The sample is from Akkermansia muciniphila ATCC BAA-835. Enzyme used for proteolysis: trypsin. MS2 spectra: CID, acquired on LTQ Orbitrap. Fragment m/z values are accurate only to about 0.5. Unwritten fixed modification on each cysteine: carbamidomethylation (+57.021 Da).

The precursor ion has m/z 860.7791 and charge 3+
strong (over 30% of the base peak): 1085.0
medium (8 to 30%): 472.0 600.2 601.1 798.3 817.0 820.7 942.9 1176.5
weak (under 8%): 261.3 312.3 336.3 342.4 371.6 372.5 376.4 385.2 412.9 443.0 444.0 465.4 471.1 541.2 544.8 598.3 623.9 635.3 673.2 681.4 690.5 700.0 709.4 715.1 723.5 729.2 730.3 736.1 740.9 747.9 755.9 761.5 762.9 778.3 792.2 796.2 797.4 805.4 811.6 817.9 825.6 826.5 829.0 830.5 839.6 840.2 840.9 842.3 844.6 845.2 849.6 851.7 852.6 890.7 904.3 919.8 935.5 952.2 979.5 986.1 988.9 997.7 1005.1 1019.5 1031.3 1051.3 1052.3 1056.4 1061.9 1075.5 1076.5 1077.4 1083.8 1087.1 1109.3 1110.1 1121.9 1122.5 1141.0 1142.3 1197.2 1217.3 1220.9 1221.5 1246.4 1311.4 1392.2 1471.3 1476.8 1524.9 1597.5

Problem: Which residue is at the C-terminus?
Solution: Leucine or isoleucine, written L/I.

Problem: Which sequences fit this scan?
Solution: MPALPVSPNAMHIYLDDKGNVQGL - 0.90

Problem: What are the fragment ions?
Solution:
- b12++, 623.9
- b22+++, 798.3
- y23+++ or b23+++, 817.0
- y8, 830.5
- y17++, 942.9
- y20++, 1085.0
- y21++, 1141.0
- y22++, 1176.5
- y11, 1221.5

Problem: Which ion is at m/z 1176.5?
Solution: m/z 1176.5 is identified as y22++, representing the last 22 residues (ALPVSPNAMHIYLDDKGNVQGL), charge 2+.

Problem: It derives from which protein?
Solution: Formate--tetrahydrofolate ligase (fhs, B2UN63), residues 534 to 557.